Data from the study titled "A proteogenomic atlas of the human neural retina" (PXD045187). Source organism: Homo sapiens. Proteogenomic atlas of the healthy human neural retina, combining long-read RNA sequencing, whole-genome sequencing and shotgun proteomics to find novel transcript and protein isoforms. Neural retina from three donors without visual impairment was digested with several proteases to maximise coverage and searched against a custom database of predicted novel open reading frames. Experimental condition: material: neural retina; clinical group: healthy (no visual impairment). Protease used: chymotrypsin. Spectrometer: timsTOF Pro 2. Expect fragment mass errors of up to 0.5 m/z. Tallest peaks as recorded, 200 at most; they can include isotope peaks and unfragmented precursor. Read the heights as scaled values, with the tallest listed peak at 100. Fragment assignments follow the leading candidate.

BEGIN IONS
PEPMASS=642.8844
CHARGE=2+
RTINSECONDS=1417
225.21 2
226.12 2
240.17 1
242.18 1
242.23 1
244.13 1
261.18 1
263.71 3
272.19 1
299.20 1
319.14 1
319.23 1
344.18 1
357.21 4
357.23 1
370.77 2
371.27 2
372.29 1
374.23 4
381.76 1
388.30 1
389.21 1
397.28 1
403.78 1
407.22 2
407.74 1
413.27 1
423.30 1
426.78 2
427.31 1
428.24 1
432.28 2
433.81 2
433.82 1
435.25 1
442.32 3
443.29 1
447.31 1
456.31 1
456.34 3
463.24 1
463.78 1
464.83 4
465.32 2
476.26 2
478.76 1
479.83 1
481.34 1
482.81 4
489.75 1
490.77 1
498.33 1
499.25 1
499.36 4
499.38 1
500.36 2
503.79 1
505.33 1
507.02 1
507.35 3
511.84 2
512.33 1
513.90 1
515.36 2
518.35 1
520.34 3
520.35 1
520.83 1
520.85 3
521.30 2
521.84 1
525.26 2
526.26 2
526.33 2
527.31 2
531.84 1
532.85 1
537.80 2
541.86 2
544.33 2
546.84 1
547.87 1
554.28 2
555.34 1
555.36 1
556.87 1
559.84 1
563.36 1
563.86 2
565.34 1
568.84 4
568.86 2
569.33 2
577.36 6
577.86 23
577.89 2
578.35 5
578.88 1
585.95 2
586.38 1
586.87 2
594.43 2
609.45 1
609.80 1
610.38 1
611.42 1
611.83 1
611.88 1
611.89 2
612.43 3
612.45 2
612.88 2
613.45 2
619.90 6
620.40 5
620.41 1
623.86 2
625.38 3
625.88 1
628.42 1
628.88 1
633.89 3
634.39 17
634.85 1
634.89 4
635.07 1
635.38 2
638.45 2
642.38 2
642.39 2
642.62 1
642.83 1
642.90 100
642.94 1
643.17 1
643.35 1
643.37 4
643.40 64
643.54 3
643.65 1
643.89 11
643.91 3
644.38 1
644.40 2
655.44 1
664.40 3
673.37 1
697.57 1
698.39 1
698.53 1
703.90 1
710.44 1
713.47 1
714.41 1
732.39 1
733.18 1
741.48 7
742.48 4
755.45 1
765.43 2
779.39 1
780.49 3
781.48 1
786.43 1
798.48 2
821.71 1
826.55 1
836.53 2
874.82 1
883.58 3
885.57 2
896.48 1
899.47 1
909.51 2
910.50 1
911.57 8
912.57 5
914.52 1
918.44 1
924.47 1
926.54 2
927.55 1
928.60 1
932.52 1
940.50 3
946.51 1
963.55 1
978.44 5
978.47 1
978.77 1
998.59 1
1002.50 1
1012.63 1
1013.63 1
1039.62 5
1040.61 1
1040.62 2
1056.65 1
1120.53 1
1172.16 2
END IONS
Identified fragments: y3 at 374.23 | y5 at 544.33 | y6 at 673.37 | y7 at 786.43 | y8 at 914.52 | b3 at 371.27 | b4 at 499.36 | b5 at 612.43 | b6 at 741.48 | b7 at 798.48 | b8 at 911.57 | b9 at 1039.62 | y3-NH3 at 357.21 | y5-NH3 at 527.31 | b4-H2O at 481.34 | b5-H2O at 594.43 | b7-H2O at 780.49 | a2 at 242.23 | a8 at 883.58 | p-H2O++ at 633.89 | b6 isotope at 742.48 | b8 isotope at 912.57 | b9 isotope at 1040.61
Best hit: RLTKIEGLQNL [0.99]
Modifications: none; Chemical formula: C56H101N17O17; Calculated monoisotopic mass: 1283.7561 Da; Precursor error: -1.5 ppm; Intensity explained: 12%; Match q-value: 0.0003; Protein: Protein phosphatase 1 regulatory subunit 7 (PPP1R7, Q15435); Organism: Homo sapiens; Cleavage: one end was not made by the enzyme; Order taken from the database: R1-T3, N10-L11